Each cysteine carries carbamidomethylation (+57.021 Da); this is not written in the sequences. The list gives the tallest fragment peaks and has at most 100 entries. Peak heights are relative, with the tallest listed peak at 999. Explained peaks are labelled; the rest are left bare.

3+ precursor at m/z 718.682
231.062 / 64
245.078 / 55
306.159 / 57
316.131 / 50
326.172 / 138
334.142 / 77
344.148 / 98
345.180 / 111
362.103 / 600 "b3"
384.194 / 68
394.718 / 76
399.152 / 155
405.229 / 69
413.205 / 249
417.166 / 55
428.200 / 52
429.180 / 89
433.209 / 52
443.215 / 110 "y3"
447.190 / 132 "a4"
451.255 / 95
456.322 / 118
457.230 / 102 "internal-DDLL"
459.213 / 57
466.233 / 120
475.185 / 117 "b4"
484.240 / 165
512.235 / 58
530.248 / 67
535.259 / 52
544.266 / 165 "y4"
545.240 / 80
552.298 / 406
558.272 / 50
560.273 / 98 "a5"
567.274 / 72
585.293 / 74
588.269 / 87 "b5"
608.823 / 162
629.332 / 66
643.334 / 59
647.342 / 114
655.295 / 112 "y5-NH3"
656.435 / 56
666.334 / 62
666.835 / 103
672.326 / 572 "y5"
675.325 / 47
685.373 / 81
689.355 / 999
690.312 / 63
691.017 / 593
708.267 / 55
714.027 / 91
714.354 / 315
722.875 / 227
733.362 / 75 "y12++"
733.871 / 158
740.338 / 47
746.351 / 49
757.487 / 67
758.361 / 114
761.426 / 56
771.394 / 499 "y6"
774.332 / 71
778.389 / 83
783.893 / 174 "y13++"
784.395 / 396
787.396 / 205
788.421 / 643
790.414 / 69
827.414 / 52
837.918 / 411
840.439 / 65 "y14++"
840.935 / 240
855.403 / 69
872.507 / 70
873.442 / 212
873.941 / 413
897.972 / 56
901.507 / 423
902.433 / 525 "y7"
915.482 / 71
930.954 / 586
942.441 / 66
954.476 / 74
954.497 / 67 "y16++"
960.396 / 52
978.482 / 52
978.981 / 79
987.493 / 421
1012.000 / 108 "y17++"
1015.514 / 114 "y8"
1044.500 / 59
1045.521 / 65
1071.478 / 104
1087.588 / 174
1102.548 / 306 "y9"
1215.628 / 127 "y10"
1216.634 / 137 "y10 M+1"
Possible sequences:
- MDDLLTSYISLMVQTMHR (prob. 99%)
PTMs: none; Intensity explained: 27%; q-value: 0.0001; Order taken from the database: S7-Y8, M16-R18

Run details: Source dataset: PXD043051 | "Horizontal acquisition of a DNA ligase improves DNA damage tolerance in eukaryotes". The sample was prepared from Adineta vaga. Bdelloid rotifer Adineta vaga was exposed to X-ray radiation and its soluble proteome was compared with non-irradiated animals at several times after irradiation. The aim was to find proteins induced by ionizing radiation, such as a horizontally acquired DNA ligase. Sample conditions: material: whole animal soluble protein extract. Proteins were proteolysed with trypsin. Mass spectrometer used: timsTOF Pro.